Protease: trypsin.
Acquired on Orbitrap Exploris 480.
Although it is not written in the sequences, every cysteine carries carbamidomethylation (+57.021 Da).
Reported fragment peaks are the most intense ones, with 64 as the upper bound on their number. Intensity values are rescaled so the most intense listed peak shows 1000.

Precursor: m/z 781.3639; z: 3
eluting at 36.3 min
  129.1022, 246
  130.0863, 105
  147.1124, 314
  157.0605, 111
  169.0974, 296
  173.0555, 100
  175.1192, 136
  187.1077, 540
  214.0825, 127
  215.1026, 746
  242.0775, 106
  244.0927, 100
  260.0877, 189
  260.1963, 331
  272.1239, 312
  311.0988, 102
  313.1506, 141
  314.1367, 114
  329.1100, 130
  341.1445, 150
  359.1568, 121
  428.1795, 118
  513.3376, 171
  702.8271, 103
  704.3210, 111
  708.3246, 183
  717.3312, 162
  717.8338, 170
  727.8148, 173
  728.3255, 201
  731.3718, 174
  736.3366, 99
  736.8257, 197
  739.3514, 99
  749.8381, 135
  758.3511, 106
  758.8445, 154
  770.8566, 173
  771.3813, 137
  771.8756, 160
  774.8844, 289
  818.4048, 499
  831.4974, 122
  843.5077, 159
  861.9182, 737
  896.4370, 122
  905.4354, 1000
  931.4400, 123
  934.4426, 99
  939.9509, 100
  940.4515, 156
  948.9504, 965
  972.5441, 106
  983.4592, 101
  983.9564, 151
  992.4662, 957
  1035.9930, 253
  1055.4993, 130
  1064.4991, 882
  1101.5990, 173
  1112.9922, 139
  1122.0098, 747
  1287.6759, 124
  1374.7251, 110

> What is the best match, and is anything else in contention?
* VDGSSSSSSSSSWEQ[Deamidated]SRSPGVLK (prob. 0.99)

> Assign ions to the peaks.
147.11 is y1, 260.20 is y2, 513.34 is y5, 843.51 is y8, 972.54 is y9, 1101.60 is y10, 1287.68 is y11, 731.37 is y13²⁺, 774.88 is y14²⁺, 818.40 is y15²⁺, 861.92 is y16²⁺, 905.44 is y17²⁺, 948.95 is y18²⁺, 992.47 is y19²⁺, 1035.99 is y20²⁺, 1064.50 is y21²⁺, 1122.01 is y22²⁺, 215.10 is b2, 272.12 is b3, 359.16 is b4, 129.10 is y1-H2O, 130.09 is y1-NH3, 896.44 is y17-H2O²⁺, 939.95 is y18-H2O²⁺, 940.45 is y18-NH3²⁺, 983.46 is y19-H2O²⁺, 983.96 is y19-NH3²⁺, 1055.50 is y21-H2O²⁺, 1112.99 is y22-H2O²⁺, 341.14 is b4-H2O, 428.18 is b5-H2O, 187.11 is a2, 173.06 is internal DG, 242.08 is internal DGS-H2O, 260.09 is internal DGS

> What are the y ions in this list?
y1, y2, y5, y8, y9, y10, y11, y13, y14, y15, y16, y17, y18, y19, y20, y21 and y22.

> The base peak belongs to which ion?
The peak at m/z 905.4354 comes from y17²⁺, that is, the last 17 residues (SSSSSSWEQSRSPGVLK), charge 2+.

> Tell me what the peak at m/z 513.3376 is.
The signal at m/z 513.3376 is annotated y5: the last 5 residues (PGVLK), charge 1+.